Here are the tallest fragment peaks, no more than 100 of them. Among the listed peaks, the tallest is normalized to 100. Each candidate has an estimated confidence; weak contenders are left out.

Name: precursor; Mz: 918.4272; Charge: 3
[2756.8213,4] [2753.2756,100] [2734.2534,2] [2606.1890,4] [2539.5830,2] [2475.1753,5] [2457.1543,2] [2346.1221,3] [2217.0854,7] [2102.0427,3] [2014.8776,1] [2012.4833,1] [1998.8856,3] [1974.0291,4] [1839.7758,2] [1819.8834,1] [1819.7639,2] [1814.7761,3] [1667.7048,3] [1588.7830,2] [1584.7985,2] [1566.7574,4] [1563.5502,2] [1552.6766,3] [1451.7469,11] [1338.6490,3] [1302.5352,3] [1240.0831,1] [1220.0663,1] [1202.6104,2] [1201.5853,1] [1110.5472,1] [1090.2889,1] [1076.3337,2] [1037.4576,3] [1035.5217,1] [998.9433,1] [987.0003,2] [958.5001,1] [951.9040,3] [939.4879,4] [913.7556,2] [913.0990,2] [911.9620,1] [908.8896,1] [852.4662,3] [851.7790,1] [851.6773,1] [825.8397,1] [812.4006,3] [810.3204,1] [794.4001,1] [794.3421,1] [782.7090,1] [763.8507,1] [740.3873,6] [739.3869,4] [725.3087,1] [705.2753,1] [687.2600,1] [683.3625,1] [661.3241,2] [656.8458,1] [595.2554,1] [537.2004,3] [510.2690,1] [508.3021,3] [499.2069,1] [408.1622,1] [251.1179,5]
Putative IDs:
  FMEEN[Deamidated]EGHIVDIHDFSLGSSPHVR | high, 98%
Molecular formula: C120H177N33O40S | Theoretical neutral mass: 2752.2551 Da | Share of listed intensity explained: 71% | Protein: CD109 antigen (CD109, Q6YHK3) | Location: 664-687 | Taxon: Homo sapiens | Observed mass: 2752.260 Da
Annotated peaks: 251.1179 a2+; 408.1622 b3+; 508.3021 y4+; 537.2004 b4+; 661.3241 y12-NH3++; 739.3869 y7+; 782.7090 y21+++; 825.8397 b14-NH3++; 852.4662 y8+; 939.4879 y9+; 958.5001 y17++; 987.0003 y18++; 998.9433 b17-H2O++; 1201.5853 y11+; 1302.5352 b11+; 1338.6490 y12+; 1451.7469 y13+; 1552.6766 b13+; 1566.7574 y14+; 1667.7048 b14+; 1814.7761 b15+; 2014.8776 b17+; 2102.0427 y19+; 2217.0854 y20+; 2346.1221 y21+; 2457.1543 y22-H2O+; 2475.1753 y22+; 2606.1890 y23+; 2753.2756 prec+

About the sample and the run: Sample organism: Homo sapiens. The digestion used trypsin. The instrument used was timsTOF Pro. The peak lists were processed by MaxQuant, which moves fragments of known charge to their 1+ m/z.